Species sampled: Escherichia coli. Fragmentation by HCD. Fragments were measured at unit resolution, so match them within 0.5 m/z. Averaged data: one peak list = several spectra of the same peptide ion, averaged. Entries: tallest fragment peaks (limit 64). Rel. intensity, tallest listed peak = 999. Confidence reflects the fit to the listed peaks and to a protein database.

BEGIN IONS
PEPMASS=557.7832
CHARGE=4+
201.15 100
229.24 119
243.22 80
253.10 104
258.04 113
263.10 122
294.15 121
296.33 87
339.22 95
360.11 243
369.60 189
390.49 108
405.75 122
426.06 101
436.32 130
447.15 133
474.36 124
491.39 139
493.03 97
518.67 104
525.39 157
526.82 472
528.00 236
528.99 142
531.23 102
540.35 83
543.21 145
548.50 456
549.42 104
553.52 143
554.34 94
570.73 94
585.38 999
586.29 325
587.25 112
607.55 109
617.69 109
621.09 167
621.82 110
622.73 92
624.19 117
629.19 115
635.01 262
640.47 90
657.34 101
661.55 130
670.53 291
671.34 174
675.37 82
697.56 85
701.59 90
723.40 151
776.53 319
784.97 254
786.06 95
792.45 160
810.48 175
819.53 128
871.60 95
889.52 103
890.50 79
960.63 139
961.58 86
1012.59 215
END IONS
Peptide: HYDHAVSPM[+15.9949]DVALDIGPGL[+6.0201]AK (very strong)
Monoisotopic mass: 2227.1039 Da | Matched intensity: 37% | Backbone bonds with an ion: 8 of 20 | Source protein: Threonine--tRNA ligase (thrS, P0A8M3) | Position in protein: 13-33
Labelled peaks: 491.39 [y5]; 548.50 [y6]; 776.53 [y8]; 889.52 [y9]; 960.63 [y10]; 723.40 [b6]; 810.48 [b7]; 405.75 [b7^2+]; 585.38 [b10^2+]; 635.01 [b11^2+]; 670.53 [b12^2+]; 201.15 [y2-NH3]; 474.36 [y5-NH3]; 871.60 [y9-H2O]; 792.45 [b7-H2O]; 549.42 [y6 13C]; 961.58 [y10 13C]